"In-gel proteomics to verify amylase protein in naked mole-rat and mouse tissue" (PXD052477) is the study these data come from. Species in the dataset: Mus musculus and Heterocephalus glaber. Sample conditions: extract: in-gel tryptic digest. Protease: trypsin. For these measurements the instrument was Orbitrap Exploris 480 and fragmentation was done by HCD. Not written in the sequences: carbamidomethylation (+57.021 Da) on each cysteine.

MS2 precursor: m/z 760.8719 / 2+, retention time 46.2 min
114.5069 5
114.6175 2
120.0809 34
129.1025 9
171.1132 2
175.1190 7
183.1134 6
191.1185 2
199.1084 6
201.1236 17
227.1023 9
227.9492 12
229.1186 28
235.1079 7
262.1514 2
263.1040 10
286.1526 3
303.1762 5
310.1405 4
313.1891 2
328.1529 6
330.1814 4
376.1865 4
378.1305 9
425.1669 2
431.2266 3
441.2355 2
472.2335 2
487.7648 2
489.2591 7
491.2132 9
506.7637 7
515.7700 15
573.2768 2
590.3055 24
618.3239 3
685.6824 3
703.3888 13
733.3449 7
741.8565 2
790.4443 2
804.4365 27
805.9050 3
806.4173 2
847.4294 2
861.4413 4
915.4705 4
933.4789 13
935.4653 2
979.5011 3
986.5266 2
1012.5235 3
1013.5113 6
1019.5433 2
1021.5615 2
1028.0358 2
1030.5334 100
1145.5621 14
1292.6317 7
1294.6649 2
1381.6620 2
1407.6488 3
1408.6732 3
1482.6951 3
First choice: LDFDPETITWQR
ID confidence: near certain, 99%
Mods: none
Share of listed intensity explained: 79%
Backbone bonds with an ion: 11 of 11
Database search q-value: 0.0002
Precursor neutral mass: 1519.729 Da
Order not fixed by the main ion series: none
Assigned peaks: y1 (175.12), y2 (303.18), y3 (489.26), y4 (590.31), y5 (703.39), y6 (804.44), y7 (933.48), y8 (1030.53), y8++ (515.77), y9 (1145.56), y10 (1292.63), y11 (1407.65), b2 (229.12), b3 (376.19), b4 (491.21), y2-NH3 (286.15), y3-NH3 (472.23), y7-H2O (915.47), y8-H2O (1012.52), y8-NH3 (1013.51), y8-H2O++ (506.76), a2 (201.12), internal PE-CO (199.11), internal PE (227.10), internal DF-CO (235.11), internal DF (263.10), internal PET-H2O (310.14), internal PET (328.15), internal DFD (378.13), internal PETI (441.24), imm F (120.08)